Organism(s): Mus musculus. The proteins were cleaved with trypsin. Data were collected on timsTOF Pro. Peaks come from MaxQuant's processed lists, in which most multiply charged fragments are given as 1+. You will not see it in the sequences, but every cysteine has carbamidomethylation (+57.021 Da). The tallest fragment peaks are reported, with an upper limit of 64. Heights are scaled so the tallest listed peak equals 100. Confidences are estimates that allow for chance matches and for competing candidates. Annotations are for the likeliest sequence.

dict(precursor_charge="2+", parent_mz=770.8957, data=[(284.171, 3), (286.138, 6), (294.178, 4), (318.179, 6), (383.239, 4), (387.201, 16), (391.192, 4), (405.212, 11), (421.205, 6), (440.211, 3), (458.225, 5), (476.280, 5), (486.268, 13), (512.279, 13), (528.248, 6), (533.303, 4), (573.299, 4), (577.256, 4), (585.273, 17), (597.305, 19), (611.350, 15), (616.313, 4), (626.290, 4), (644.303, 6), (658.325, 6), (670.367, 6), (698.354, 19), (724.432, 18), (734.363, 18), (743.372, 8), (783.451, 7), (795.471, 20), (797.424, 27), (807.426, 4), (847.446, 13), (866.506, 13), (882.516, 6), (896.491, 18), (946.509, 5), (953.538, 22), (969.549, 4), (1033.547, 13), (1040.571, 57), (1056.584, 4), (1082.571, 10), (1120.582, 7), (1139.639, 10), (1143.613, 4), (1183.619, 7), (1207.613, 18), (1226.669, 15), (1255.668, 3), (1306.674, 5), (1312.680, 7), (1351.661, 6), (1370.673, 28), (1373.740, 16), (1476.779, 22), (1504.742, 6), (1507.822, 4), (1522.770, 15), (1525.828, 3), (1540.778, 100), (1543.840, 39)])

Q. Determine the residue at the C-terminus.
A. It is lysine (K).

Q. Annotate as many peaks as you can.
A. 294.178 = y2 +FK | 597.305 = y5 +GM[Oxidation]V | 734.363 = y6 +H | 847.446 = y7 +L | 946.509 = y8 +V | 1033.547 = y9 +S | 1120.582 = y10 +S | 1207.613 = y11 +S | 1370.673 = y12 +Y | 421.205 = b4 | 807.426 = b8 | 533.303 = y5-CH4SO | 670.367 = y6-CH4SO | 783.451 = y7-CH4SO | 882.516 = y8-CH4SO | 969.549 = y9-CH4SO | 1056.584 = y10-CH4SO | 1143.613 = y11-CH4SO | 1306.674 = y12-CH4SO | 577.256 = b6-H2O | 1540.778 = p

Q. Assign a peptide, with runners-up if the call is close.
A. GIYSSSVLHGM[Oxidation]VFK
Est. probability: 99%
Further peaks fit a co-eluting peptide: DLGATWVVLGHSER (2+, m/z 770.40): 286.138 = b3 | 391.192 = y3 | 458.225 = b5 | 528.248 = y4 | 585.273 = y5 | 644.303 = b6 | 698.354 = y6 | 743.372 = b7 | 797.424 = y7 | 896.491 = y8 | 1082.571 = y9 | 1183.619 = y10